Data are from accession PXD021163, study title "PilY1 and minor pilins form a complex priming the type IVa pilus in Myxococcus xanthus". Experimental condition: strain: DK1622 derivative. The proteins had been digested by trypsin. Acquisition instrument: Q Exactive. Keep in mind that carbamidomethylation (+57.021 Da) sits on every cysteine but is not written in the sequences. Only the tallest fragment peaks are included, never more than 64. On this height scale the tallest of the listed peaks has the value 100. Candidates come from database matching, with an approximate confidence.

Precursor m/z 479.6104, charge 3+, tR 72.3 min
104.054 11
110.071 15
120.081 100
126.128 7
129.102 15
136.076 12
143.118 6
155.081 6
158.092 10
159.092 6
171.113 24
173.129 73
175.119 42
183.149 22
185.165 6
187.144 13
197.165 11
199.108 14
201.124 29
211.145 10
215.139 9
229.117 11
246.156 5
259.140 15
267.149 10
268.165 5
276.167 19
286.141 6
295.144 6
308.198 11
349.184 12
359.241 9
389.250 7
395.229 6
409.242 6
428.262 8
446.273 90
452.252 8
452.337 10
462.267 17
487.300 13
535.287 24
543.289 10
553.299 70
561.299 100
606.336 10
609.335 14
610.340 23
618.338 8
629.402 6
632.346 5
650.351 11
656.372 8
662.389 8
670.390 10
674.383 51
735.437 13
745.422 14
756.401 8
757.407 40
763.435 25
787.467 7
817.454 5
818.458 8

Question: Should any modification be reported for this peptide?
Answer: Modifications to report: none.

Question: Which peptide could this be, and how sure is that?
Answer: TPPLSGPILDGITR
Est. probability: 99%

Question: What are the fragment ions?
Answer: internal GP at 155.081 | y1-NH3 at 158.092 | a2 at 171.113 | internal LS-CO at 173.129 | y1 at 175.119 | internal PL-CO at 183.149 | internal IT-CO at 187.144 | b2 at 199.108 | internal LS at 201.124 | internal PL at 211.145 | internal IT at 215.139 | internal LD at 229.117 | y2-NH3 at 259.140 | a3 at 268.165 | y2 at 276.167 | internal LDG at 286.141 | internal PPL at 308.198 | y3 at 389.250 | internal PPLS at 395.229 | b4 at 409.242 | y4-H2O at 428.262 | y4 at 446.273 | internal PPLSG at 452.252 | y9-H2O^2 at 462.267 | b6-H2O at 535.287 | y5-H2O at 543.289 | b6 at 553.299 | y5 at 561.299 | b7-H2O at 632.346 | b7 at 650.351 | y6-H2O at 656.372 | y6 at 674.383 | a8 at 735.437 | b8-H2O at 745.422 | b8 at 763.435 | y7 at 787.467

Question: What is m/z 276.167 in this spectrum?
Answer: Identity of m/z 276.167: y2 - the last 2 residues (TR), charge 1+.

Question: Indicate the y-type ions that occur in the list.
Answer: y1, y2, y3, y4, y5, y6 and y7.

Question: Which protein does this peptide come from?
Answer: Branched-chain-amino-acid aminotransferase (ilvE, Q1D827), residues 218 to 231.

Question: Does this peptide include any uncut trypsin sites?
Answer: No site was missed.